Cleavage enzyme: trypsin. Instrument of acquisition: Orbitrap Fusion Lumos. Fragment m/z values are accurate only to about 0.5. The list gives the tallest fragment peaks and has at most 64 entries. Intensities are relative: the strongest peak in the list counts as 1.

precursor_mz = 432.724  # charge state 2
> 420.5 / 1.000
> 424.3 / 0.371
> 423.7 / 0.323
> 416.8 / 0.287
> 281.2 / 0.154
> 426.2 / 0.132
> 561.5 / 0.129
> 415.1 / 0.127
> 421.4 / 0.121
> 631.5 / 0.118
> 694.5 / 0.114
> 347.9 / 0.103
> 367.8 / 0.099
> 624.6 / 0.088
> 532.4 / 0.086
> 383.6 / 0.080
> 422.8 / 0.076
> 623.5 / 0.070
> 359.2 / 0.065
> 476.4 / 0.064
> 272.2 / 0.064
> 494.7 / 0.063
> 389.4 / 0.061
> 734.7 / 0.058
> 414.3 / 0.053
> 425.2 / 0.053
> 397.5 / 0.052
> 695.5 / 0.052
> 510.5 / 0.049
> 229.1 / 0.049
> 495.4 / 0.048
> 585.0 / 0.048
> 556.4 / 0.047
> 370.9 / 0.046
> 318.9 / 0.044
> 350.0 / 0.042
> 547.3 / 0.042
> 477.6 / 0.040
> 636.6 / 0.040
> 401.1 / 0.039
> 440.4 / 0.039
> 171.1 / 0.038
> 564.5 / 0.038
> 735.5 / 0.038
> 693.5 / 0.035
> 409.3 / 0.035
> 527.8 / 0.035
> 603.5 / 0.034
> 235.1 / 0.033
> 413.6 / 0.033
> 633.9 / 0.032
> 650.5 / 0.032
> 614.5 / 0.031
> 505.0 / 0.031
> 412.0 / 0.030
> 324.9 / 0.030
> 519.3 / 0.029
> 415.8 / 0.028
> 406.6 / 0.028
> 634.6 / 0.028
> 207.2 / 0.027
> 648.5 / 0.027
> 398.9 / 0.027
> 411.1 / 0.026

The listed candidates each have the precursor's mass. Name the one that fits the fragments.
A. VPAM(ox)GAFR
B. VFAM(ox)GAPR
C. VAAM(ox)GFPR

Option C. The counts of b and y ions that match are 2 for A, 3 for B and 8 for C.

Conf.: 0.98
What each peak is: 423.7 prec-H2O++ | 694.5 y6 | 347.9 y6++ | 383.6 y7++ | 623.5 y5 | 476.4 y4 | 272.2 y2 | 389.4 b4 | 695.5 y6 isotope | 171.1 b2